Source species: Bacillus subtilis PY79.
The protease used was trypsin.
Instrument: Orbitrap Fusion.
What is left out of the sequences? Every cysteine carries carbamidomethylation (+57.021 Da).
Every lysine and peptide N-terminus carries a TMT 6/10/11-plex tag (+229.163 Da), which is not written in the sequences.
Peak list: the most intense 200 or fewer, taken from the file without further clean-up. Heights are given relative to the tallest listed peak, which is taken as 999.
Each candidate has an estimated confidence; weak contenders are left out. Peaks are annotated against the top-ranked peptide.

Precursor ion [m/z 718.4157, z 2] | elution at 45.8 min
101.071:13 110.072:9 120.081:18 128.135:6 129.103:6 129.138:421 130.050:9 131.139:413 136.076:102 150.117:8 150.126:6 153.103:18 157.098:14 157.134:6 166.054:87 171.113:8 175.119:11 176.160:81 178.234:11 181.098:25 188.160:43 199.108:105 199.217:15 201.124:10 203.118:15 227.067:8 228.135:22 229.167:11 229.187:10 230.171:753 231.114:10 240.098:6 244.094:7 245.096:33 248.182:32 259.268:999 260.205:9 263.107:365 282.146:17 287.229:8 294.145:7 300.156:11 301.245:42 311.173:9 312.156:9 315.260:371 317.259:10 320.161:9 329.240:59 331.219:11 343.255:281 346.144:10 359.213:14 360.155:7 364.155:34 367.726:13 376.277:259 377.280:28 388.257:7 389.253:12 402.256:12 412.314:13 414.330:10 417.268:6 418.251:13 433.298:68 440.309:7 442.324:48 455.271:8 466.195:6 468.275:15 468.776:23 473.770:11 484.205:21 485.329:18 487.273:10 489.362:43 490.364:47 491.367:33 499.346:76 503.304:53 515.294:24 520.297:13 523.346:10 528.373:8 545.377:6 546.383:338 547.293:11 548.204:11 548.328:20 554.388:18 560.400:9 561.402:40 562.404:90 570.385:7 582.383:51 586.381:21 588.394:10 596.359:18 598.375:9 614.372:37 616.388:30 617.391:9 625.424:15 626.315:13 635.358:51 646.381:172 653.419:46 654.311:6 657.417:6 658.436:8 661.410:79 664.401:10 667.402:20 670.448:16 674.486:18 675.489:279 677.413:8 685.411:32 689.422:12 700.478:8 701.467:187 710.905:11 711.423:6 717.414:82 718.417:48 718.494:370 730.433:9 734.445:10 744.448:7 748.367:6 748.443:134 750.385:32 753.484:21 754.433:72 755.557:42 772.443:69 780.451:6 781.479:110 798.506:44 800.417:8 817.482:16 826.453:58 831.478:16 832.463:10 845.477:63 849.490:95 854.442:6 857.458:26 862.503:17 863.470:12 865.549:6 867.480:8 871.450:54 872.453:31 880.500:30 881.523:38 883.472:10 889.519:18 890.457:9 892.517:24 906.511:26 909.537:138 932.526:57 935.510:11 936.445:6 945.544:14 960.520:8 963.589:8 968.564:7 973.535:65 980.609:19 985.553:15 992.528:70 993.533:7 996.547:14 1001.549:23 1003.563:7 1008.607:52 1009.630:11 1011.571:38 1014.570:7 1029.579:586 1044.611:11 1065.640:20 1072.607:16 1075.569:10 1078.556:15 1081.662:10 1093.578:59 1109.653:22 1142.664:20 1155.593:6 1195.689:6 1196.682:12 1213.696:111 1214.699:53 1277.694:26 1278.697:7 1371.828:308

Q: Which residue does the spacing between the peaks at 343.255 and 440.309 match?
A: Measured gap 97.054 versus residue mass 97.053: a match to proline (P).

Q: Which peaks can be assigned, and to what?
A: 376.277: y1, 489.362: y2, 546.383: y3, 661.410: y4, 748.443: y5, 849.490: y6, 1093.578: y8, 547.293: y8^2+, 343.255: b1, 440.309: b2, 890.457: b6, 528.373: y3-H2O, 730.433: y5-H2O, 831.478: y6-H2O, 832.463: y6-NH3, 932.526: y7-CH4SO, 1029.579: y8-CH4SO, 1075.569: y8-H2O, 515.294: y8-CH4SO^2+, 523.346: b3-CH4SO, 711.423: b5-CH4SO, 826.453: b6-CH4SO, 883.472: b7-CH4SO, 315.260: a1, 412.314: a2, 718.417: precursor^2+, 230.171: intact tag, 128.135: reporter ion, 129.138: reporter ion, 131.139: reporter ion, 377.280: y1 isotope

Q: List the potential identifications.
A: IPM[Oxidation]TSDGLK 0.99

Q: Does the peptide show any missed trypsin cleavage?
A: No missed sites.

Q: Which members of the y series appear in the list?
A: y1, y2, y3, y4, y5, y6 and y8.

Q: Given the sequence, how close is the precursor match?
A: Theoretical m/z 718.4152; mass error +0.7 ppm.

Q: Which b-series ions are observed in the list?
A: b1, b2 and b6.